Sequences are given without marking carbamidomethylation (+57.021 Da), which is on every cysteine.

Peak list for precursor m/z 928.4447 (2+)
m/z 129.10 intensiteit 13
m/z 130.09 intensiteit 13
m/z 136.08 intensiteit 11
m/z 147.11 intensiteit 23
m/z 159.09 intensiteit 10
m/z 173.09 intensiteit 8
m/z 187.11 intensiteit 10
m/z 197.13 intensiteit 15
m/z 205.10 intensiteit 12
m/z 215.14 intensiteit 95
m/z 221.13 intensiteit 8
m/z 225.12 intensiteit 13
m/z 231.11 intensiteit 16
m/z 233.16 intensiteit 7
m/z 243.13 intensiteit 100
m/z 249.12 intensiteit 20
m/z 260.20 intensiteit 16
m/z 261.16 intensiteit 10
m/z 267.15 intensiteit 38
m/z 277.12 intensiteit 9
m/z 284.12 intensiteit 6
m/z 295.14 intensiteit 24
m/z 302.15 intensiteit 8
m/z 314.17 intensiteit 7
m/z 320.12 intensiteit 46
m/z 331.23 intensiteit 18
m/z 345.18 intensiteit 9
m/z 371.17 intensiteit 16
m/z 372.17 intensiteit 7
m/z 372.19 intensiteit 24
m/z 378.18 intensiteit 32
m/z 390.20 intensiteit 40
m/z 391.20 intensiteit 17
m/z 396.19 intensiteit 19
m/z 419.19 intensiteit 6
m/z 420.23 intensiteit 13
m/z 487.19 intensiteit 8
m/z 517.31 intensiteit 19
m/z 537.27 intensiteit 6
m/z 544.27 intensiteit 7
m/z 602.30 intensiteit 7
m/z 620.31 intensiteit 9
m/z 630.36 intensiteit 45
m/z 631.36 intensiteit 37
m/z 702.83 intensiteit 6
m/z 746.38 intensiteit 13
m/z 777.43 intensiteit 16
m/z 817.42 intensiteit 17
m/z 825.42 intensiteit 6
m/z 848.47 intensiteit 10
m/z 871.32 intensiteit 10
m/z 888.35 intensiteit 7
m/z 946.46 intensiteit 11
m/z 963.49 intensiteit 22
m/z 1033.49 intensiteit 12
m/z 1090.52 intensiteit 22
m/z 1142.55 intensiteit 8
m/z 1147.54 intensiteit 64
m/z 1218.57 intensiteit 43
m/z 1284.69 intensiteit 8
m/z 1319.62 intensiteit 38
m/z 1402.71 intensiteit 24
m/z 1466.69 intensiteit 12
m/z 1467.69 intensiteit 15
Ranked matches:
  EIFFTAGGSEADNWALK (prob. 0.99)
Chemical formula: C85H122N20O27
Calculated monoisotopic mass: 1854.8788 Da
Mass error: -2.1 ppm
Share of listed intensity explained: 71%
Order not shown by the fragments: E1-I2
Peak annotations: 129.10 y1-18, 130.09 y1-17, 147.11 y1, 159.09 immonium W, 173.09 internal TA, 215.14 a2, 221.13 internal FT-28, 225.12 b2-18, 231.11 internal FT-18, 233.16 internal IF-28, 243.13 b2, 249.12 internal FT, 260.20 y2, 261.16 internal IF, 267.15 internal FF-28, 295.14 internal FF, 331.23 y3, 372.17 internal NWA, 372.19 b3-18, 378.18 internal FFT-18, 390.20 b3, 396.19 internal FFT, 487.19 internal ADNW, 517.31 y4, 537.27 b4, 620.31 b5-18, 631.36 y5, 746.38 y6, 817.42 y7, 946.46 y8, 1033.49 y9, 1090.52 y10, 1147.54 y11, 1218.57 y12, 1319.62 y13, 1466.69 y14, 1467.69 y14 13C

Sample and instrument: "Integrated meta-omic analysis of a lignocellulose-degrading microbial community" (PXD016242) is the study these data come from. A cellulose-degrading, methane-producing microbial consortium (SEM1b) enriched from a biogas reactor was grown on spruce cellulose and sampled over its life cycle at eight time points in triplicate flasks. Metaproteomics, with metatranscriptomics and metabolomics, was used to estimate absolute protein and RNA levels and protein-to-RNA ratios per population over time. Recorded for this sample: organism: SEM1b microbial consortium (Ruminiclostridium thermocellum, Coprothermobacter proteolyticus, Methanothermobacter thermautotrophicus and others); material: cells from culture; medium: spruce cellulose medium; time: 18 h. Digestion protease: trypsin. How were the spectra acquired? On Q Exactive, using HCD.